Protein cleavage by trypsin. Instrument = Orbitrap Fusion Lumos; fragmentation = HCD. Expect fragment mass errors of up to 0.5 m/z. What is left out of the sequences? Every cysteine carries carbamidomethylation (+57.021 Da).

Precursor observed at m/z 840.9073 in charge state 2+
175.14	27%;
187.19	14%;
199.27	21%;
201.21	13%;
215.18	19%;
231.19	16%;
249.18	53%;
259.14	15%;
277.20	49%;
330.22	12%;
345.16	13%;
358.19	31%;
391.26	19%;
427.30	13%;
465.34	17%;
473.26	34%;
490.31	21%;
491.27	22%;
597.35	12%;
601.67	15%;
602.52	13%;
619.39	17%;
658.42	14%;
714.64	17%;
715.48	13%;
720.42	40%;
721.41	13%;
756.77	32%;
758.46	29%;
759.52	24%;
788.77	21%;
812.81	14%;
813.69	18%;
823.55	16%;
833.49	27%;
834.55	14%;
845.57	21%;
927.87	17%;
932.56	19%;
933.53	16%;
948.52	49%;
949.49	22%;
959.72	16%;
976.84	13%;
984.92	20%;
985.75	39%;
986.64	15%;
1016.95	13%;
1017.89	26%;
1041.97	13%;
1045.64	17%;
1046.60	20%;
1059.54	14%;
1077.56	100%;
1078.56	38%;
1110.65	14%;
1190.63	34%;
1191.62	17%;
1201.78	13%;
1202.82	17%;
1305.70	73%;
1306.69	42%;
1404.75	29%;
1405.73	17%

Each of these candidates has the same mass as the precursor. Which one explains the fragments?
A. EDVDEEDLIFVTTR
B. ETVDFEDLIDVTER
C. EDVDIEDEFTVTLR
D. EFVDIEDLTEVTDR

Candidate D: EFVDIEDLTEVTDR. b and y ions matched: 2 for A, 7 for B, 2 for C and 13 for D.

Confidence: 99%
Assigned peaks:
mz,ion
175.14,y1
249.18,a2
259.14,b2-H2O
277.20,b2
358.19,b3-H2O
391.26,y3
473.26,b4-H2O
490.31,y4
491.27,b4
619.39,y5
720.42,y6
721.41,y6 isotope
833.49,y7
834.55,y7 isotope
948.52,y8
949.49,y8 isotope
1059.54,y9-H2O
1077.56,y9
1078.56,y9 isotope
1190.63,y10
1305.70,y11
1306.69,y11 isotope
1404.75,y12
1405.73,y12 isotope